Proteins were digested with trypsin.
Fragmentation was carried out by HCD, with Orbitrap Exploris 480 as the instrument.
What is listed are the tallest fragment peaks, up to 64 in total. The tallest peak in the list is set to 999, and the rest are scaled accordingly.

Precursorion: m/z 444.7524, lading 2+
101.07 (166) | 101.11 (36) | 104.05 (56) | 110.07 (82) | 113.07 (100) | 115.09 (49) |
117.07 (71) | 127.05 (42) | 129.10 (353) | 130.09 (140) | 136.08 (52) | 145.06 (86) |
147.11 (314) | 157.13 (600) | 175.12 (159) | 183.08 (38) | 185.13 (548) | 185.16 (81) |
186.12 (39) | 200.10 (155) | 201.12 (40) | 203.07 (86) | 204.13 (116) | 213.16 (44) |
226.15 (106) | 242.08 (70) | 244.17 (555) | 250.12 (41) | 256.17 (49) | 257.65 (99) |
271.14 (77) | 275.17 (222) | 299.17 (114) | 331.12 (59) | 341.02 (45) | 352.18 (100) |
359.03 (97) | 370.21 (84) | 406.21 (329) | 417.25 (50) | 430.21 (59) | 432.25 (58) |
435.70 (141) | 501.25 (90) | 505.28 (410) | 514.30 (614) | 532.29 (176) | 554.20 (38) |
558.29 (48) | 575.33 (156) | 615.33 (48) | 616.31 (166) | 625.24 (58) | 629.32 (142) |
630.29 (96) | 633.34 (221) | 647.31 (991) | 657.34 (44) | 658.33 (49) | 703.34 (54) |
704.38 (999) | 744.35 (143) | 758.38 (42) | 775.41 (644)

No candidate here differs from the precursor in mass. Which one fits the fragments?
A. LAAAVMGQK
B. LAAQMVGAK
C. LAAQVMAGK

Answer: C (LAAQVMAGK). Counting the matched b and y ions gives 7 for A, 8 for B and 10 for C.

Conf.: near certain, 99%
Peak labels: 704.38 is y7 | 775.41 is y8 | 157.13 is a2 | 185.13 is b2 | 505.28 is y5 | 129.10 is y1-H2O | 406.21 is y4 | 147.11 is y1 | 275.17 is y3 | 633.34 is y6 | 616.31 is y6-NH3 | 101.07 is imm(Q) | 200.10 is internal AQ | 130.09 is y1-NH3 | 204.13 is y2 | 299.17 is internal AQV | 370.21 is internal AAQV | 271.14 is internal AAQ | 430.21 is internal AQVM | 104.05 is imm(M) | 256.17 is b3 | 758.38 is y8-NH3 | 186.12 is y2-H2O | 101.11 is imm(K)